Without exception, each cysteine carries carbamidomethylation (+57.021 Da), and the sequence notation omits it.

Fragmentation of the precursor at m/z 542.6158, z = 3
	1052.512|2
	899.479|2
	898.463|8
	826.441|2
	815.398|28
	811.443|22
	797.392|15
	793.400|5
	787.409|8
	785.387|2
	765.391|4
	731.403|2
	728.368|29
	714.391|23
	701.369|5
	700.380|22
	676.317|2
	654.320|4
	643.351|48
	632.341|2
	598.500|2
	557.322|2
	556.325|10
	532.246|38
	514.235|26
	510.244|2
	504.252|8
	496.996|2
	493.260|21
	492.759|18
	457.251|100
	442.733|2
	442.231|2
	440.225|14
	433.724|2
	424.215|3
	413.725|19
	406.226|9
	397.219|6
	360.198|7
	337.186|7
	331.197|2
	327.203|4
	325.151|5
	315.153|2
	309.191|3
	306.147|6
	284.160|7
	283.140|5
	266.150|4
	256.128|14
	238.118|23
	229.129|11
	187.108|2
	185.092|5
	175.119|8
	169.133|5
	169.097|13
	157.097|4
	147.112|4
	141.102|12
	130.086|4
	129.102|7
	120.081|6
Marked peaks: y1 +R at 175.119 | y3 +GQ at 360.198 | y4 +P at 457.251 | y4++ at 229.129 | y5 +V at 556.325 | y6 +S at 643.351 | y7 +A at 714.391 | y8 +P at 811.443 | y8++ at 406.226 | y9 +S at 898.463 | b5 at 532.246 | b6++ +P at 315.153 | b7 +V at 728.368 | b8 +S at 815.398 | y4-NH3 at 440.225 | y8-H2O++ at 397.219 | b5-H2O at 514.235 | b6-H2O++ at 306.147 | b8-H2O at 797.392 | b11-H2O at 1052.512 | a5 at 504.252 | a8 at 787.409 | int PA-CO at 141.102 | int SP-CO at 157.097 | int PA at 169.097 | int SP at 185.092 | int VS at 187.108 | int SPA-H2O at 238.118 | int SPA at 256.128 | int SPV-H2O at 266.150 | int PGQ at 283.140 | int SPV at 284.160
Hits:
1) RNSSSPVSPASVPGQR (near certain, 99%)
Mods: none; Monoisotopic mass: 1624.8281 Da; Error: -1.6 ppm; Intensity explained: 75%; From protein: Probable E3 ubiquitin-protein ligase IRF2BPL (IRF2BPL, Q9H1B7); Order taken from the database: R1-S5, G14-Q15

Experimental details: Species of origin: Homo sapiens. Digested with trypsin. Fragmentation type: HCD.